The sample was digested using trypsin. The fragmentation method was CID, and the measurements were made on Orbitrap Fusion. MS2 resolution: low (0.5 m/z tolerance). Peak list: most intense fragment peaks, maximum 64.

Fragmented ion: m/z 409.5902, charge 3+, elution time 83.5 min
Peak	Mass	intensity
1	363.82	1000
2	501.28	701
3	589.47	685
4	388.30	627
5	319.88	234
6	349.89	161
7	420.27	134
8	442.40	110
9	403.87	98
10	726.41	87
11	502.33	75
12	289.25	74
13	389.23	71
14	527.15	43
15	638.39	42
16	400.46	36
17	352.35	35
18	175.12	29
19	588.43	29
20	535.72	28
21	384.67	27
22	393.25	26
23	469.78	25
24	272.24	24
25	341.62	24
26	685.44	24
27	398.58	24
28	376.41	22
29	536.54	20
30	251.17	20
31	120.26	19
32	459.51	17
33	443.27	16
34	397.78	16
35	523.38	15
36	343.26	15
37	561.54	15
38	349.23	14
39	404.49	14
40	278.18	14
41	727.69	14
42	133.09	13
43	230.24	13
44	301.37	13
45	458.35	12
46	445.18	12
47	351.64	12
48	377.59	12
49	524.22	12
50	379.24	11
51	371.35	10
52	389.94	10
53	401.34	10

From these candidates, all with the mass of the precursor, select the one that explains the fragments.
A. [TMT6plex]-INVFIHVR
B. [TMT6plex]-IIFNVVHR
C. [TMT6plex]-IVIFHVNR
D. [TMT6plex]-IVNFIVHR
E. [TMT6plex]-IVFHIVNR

Option E. Looking at matched b and y ions, we get 5 for A, 4 for B, 9 for C, 6 for D and 16 for E.

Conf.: near certain, 99%
Ions assigned: 175.12 y1, 272.24 y2-NH3, 289.25 y2, 319.88 y5++, 363.82 b4++, 388.30 y3, 389.23 y3 iso1, 393.25 y6++, 403.87 precursor-H2O+++, 420.27 b5++, 442.40 b2, 443.27 b2 iso1, 469.78 b6++, 501.28 y4, 502.33 y4 iso1, 527.15 b7++, 589.47 b3, 638.39 y5, 726.41 b4